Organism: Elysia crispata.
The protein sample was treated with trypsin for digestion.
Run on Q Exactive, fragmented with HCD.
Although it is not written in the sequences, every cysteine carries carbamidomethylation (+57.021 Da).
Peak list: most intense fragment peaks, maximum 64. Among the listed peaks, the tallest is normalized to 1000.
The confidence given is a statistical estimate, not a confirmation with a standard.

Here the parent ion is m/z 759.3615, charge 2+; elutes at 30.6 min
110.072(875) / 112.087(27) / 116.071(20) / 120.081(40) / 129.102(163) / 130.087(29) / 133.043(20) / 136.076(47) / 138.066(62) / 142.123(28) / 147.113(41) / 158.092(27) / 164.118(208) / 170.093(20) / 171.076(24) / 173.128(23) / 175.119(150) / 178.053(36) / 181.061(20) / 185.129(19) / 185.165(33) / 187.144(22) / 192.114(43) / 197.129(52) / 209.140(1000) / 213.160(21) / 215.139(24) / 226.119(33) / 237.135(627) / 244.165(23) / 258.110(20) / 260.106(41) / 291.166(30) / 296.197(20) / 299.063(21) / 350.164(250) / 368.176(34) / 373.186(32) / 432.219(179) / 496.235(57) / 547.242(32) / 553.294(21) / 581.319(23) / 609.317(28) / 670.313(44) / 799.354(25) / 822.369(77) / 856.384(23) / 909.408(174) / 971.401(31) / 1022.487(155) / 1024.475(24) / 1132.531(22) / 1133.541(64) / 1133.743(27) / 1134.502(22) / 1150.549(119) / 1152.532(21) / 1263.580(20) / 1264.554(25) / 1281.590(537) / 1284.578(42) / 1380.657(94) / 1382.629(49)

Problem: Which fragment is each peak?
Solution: y1 (175.12), y3 (432.22), y4 (547.24), y6 (822.37), y7 (909.41), y8 (1022.49), y9 (1150.55), y10 (1281.59), y11 (1380.66), b2 (237.14), b3 (368.18), b4 (496.24), b5 (609.32), y1-NH3 (158.09), y9-H2O (1132.53), y10-H2O (1263.58), y10-NH3 (1264.55), b3-H2O (350.16), a2 (209.14), a5 (581.32), int QE (258.11), int MQ (260.11), immonium H (110.07), immonium R-NH3 (112.09), immonium F (120.08)

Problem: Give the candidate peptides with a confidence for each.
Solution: HVMQLSFQDQER (confidence 99%)

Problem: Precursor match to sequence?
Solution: By calculation the m/z is 759.3619, which means an error of -0.5 ppm.